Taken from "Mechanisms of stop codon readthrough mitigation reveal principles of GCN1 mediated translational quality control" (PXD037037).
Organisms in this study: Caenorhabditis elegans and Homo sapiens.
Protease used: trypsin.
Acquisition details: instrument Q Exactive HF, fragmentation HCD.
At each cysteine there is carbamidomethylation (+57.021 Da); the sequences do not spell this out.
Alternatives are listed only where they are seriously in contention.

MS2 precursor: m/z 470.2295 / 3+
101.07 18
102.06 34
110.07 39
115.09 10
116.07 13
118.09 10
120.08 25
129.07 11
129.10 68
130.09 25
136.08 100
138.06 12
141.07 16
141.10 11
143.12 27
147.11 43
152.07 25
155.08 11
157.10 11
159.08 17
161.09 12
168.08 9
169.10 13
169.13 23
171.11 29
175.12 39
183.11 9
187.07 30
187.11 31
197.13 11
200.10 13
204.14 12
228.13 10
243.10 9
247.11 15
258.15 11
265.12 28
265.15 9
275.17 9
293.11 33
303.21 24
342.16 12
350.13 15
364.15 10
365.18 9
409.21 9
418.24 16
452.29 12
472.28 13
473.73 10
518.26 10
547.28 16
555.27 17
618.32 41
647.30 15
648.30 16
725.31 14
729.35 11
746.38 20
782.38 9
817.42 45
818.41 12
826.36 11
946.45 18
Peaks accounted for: 101.07: Q immonium; 102.06: E immonium; 129.10: y_1-H2O; 130.09: y_1-NH3; 136.08: Y immonium; 143.12: a_2; 147.11: y_1; 171.11: b_2; 303.21: y_2; 350.13: int. GEY; 364.15: int. YEA; 365.18: y_6-NH3^2; 409.21: y_7^2; 418.24: y_3; 473.73: y_8^2; 547.28: y_4; 555.27: y_9^2; 618.32: y_5; 648.30: y_11^2; 729.35: y_6-NH3; 746.38: y_6; 817.42: y_7; 946.45: y_8
Sequences that fit: {"LGEYEAQAEDRK": "99%"}
Mods: none
Chemical formula: C59H93N17O23
Error: +2.6 ppm
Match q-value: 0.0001
From protein: K Homology domain-containing protein (vgln-1, Q17832)
Residues: 992-1003
Taxon: Caenorhabditis elegans
Order taken from the database: none